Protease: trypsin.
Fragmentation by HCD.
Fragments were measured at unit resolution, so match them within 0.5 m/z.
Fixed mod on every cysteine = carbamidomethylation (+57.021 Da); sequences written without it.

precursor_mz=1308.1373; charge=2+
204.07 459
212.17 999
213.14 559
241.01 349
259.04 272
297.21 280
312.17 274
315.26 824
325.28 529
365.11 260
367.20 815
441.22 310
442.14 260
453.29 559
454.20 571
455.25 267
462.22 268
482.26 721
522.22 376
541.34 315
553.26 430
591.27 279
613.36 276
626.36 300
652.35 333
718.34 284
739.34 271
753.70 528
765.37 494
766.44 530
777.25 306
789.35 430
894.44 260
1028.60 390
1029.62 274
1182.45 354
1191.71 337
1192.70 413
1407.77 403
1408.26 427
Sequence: QAEEPNLQSLVSQYFQTVADYGK (confidence 90%)
Modifications: none; Observed mass: 2614.260 Da; Order taken from the database: Q1-L10, V11-Q13, F15-T17, G22-K23
Fragment assignments:
y2: 204.07
y3: 367.20
y4: 482.26
y5: 553.26
y6: 652.35
y9: 1028.60
y10: 1191.71
y13(2+): 753.70
b3-17: 312.17
b4-17: 441.22
b7-17: 765.37
y9 iso1: 1029.62